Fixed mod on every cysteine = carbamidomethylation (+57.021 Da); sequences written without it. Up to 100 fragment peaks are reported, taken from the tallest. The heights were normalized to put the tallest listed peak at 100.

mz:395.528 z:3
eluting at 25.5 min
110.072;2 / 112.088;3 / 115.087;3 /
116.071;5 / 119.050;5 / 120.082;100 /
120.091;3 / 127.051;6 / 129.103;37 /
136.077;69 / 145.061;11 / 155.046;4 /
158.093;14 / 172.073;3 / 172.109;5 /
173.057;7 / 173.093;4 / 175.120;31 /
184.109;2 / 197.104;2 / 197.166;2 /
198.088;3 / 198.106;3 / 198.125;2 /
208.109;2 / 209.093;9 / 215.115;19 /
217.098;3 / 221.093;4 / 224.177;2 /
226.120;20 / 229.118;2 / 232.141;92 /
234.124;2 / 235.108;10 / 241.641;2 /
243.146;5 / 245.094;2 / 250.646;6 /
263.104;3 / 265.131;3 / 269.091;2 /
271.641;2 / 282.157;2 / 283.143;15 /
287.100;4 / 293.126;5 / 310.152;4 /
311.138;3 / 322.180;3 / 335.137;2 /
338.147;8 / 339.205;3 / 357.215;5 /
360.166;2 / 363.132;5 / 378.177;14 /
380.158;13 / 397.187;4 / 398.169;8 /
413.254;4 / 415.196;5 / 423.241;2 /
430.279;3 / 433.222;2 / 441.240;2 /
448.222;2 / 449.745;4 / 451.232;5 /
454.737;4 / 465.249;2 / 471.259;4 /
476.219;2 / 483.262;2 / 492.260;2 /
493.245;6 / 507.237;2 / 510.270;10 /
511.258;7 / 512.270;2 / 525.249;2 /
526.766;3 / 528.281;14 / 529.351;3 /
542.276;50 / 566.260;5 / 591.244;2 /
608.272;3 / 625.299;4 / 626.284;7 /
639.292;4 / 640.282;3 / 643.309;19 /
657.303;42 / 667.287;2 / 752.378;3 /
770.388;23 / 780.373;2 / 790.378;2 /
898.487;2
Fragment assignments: {"y1": 175.120, "y2": 232.141, "y3(2+)": 198.106, "y4": 542.276, "y4(2+)": 271.641, "y5": 657.303, "y6": 770.388, "y7": 898.487, "y7(2+)": 449.745, "b2": 173.057, "b3": 287.100, "b4": 415.196, "b5": 528.281, "b6": 643.309, "b7": 790.378, "y1-NH3": 158.093, "y2-NH3": 215.115, "y3-NH3": 378.177, "y4-NH3": 525.249, "y5-H2O": 639.292, "y5-NH3": 640.282, "y6-H2O": 752.378, "y9-NH3(2+)": 526.766, "b2-H2O": 155.046, "b3-H2O": 269.091, "b4-H2O": 397.187, "b4-NH3": 398.169, "b5-H2O": 510.270, "b5-NH3": 511.258, "b6-H2O": 625.299, "b6-NH3": 626.284, "a2": 145.061, "GN internal": 172.073, "YG internal": 221.093, "LD internal": 229.118, "DF-CO internal": 235.108, "NK internal": 243.146, "DF internal": 263.104, "FY internal": 311.138, "KLD internal": 357.215, "GNKL internal": 413.254, "NKLD internal": 471.259, "imm(R-NH3)": 112.088, "imm(F)": 120.082, "imm(Y)": 136.077}
Possible identities:
* DGNKLDFYGR 0.99
Modifications: none | Formula: C52H77N15O17 | Theoretical neutral mass: 1183.5622 Da | Explained intensity: 72% | Backbone bonds with an ion: 8 of 9 | Neutral mass: 1183.562 Da

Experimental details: Digestion protease: trypsin. The mass spectrometer used was Orbitrap Fusion Lumos, with HCD as the fragmentation method.